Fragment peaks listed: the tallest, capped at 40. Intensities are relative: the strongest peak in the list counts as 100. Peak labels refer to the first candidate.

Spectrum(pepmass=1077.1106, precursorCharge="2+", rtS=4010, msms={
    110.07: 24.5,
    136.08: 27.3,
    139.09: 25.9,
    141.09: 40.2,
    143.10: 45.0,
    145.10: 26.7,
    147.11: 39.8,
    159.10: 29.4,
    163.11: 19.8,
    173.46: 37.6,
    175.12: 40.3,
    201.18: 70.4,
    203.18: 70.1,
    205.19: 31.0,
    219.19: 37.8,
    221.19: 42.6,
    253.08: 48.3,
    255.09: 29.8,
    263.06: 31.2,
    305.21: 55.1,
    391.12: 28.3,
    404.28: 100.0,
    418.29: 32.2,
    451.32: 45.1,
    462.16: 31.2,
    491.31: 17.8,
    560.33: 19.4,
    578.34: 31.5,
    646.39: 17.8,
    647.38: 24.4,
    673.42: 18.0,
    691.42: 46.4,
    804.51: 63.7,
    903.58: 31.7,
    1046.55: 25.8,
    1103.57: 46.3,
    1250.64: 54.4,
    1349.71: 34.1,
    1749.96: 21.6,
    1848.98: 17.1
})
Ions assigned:
ion	m/z
y1 +R	175.12
y6	646.39
y10	1046.55
y11 +G	1103.57
y12 +F	1250.64
y13 +V	1349.71
y17	1749.96
b1 +[iTRAQ8plex]-V	404.28
b2 +S	491.31
b3 +S	578.34
b4 +L	691.42
b5 +L	804.51
b6 +V	903.58
b3-H2O	560.33
b4-H2O	673.42
Proposed sequence: [iTRAQ8plex]-VSSLLVFGPSSETSLLGR, confident
Mods: an iTRAQ 8-plex tag on the N-terminus
Chemical formula: C89[13C]7H161N24[15N]O30
Error: +0.9 ppm
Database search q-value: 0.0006
Species: Sus scrofa
Observed mass: 2152.207 Da
Stretches of unproven order: P9-E12, T13-G17

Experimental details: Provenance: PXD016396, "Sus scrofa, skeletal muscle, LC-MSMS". Sampled organism(s): Sus scrofa domesticus. Recorded for this sample: run type: fraction series; strain: Duroc x Landrace x Large White crossbred; material: longissimus dorsi skeletal muscle; multiplexed diets: control (1.31% lysine), lysine deficiency (0.83% lysine), lysine rescue, pooled reference; fraction: 14. The digestion used trypsin. Setup: Orbitrap Fusion, HCD.